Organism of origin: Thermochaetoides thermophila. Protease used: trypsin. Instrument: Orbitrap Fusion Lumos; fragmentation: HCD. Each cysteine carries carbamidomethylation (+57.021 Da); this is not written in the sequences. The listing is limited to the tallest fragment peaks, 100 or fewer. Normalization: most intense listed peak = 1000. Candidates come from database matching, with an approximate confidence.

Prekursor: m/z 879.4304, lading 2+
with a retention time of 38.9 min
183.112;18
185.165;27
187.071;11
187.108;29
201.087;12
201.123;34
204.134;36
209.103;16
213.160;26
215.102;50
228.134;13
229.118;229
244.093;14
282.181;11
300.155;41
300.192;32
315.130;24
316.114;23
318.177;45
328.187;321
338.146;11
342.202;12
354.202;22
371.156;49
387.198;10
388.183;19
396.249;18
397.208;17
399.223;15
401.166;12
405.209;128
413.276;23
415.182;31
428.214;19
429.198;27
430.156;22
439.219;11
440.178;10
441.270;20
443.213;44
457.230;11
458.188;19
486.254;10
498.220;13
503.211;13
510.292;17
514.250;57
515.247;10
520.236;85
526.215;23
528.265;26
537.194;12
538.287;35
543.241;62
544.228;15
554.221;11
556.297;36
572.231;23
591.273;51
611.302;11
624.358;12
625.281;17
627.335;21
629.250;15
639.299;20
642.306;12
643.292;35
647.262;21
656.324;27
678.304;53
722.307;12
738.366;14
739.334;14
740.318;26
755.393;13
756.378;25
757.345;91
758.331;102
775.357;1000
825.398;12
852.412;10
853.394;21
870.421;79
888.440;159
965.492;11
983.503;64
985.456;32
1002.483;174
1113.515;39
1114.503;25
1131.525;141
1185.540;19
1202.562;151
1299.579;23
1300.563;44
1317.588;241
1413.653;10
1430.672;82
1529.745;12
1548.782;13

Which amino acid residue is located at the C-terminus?
That is lysine (K).

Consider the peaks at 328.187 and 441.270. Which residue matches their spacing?
Measured gap 113.083 versus residue mass 113.084: a match to leucine or isoleucine (L/I).

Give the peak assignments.
204.134 (y2+) | 318.177 (y3+) | 405.209 (y4+) | 520.236 (y5+) | 591.273 (y6+) | 678.304 (y7+) | 775.357 (y8+) | 388.183 (y8++) | 888.440 (y9+) | 1002.483 (y10+) | 1131.525 (y11+) | 1202.562 (y12+) | 1317.588 (y13+) | 1430.672 (y14+) | 1529.745 (y15+) | 229.118 (b2+) | 328.187 (b3+) | 441.270 (b4+) | 556.297 (b5+) | 627.335 (b6+) | 756.378 (b7+) | 870.421 (b8+) | 983.503 (b9+) | 187.108 (y2-NH3+) | 387.198 (y4-H2O+) | 503.211 (y5-NH3+) | 757.345 (y8-H2O+) | 758.331 (y8-NH3+) | 985.456 (y10-NH3+) | 1113.515 (y11-H2O+) | 1114.503 (y11-NH3+) | 1185.540 (y12-NH3+) | 1299.579 (y13-H2O+) | 1300.563 (y13-NH3+) | 1413.653 (y14-NH3+) | 538.287 (b5-H2O+) | 738.366 (b7-H2O+) | 852.412 (b8-H2O+) | 853.394 (b8-NH3+) | 965.492 (b9-H2O+) | 201.123 (a2+) | 300.192 (a3+) | 413.276 (a4+) | 185.165 (VL-CO internal) | 187.071 (DA internal) | 201.087 (AE internal) | 213.160 (VL internal) | 215.102 (DV internal) | 228.134 (NL internal) | 244.093 (EN internal) | 300.155 (LDA internal) | 315.130 (AEN internal) | 316.114 (DAE internal) | 371.156 (PSAD internal) | 399.223 (VLDA internal) | 428.214 (AENL internal) | 429.198 (LDAE internal) | 430.156 (DAEN internal) | 443.213 (DVLD internal) | 458.188 (PSADS internal) | 572.231 (PSADSN internal)

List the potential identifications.
IDVLDAENLPSADSNGK
ID confidence: 99%

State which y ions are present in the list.
y2, y3, y4, y5, y6, y7, y8, y9, y10, y11, y12, y13, y14 and y15.

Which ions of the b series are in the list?
b2, b3, b4, b5, b6, b7, b8 and b9.

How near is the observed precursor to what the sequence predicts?
The mass error is -1.0 ppm, as the calculated m/z is 879.4312.

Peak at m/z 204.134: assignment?
That's y2+ at m/z 204.134, in other words the last 2 residues (GK), charge 1+.